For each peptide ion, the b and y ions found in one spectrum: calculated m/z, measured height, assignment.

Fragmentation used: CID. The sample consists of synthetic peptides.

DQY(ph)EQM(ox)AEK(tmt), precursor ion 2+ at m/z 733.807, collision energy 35
244.093 10 b2
376.276 100 y1
426.228 5 y5(2+)
487.122 36 b3
490.750 2 y6(2+)
505.318 82 y2
576.355 94 y3
612.264 50 y7(2+)
616.165 35 b4
676.294 19 y8(2+)
723.391 40 y4
744.224 10 b5
851.449 54 y5
891.259 38 b6
962.296 39 b7
980.492 48 y6
1091.339 46 b8
1223.522 21 y7

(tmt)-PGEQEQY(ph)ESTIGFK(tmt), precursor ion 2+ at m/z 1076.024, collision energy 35
376.276 37 y1
384.244 9 b2
505.790 1 y7(2+)
513.287 39 b3
523.344 18 y2
580.366 100 y3
641.346 30 b4
691.334 1 y9(2+)
693.450 34 y4
770.388 44 b5
794.497 21 y5
819.884 1 y11(2+)
881.529 44 y6
884.406 1 y12(2+)
898.447 26 b6
912.916 2 y13(2+)
1010.572 22 y7
1141.476 16 b7
1253.602 16 y8
1270.519 32 b8
1357.551 6 b9
1381.660 3 y9
1458.599 4 b10
1510.703 3 y10
1571.683 22 b11
1628.704 12 b12
1638.761 1 y11
1767.804 1 y12
1775.773 23 b13
1824.825 6 y13

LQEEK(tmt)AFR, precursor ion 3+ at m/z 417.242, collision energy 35
175.119 1 y1
242.150 10 b2
322.187 1 y2
371.193 3 b3
375.745 4 y4(2+)
393.224 3 y3
429.250 1 b5(2+)
440.266 7 y5(2+)
504.787 100 y6(2+)
568.817 7 y7(2+)

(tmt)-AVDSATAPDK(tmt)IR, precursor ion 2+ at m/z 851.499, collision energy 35
288.203 1 y2
301.207 15 b1
400.276 16 b2
515.303 100 b3
550.835 1 y8(2+)
594.351 36 y9(2+)
602.335 12 b4
645.461 88 y3
651.864 3 y10(2+)
673.372 16 b5
701.399 6 y11(2+)
707.901 6 b10(2+)
760.488 2 y4
764.443 14 b11(2+)
774.419 28 b6
845.457 2 b7
857.541 23 y5
928.578 16 y6
1029.625 17 y7
1057.536 52 b9
1100.662 10 y8
1187.695 85 y9
1302.721 20 y10
1401.790 11 y11
1414.794 3 b10
1527.878 9 b11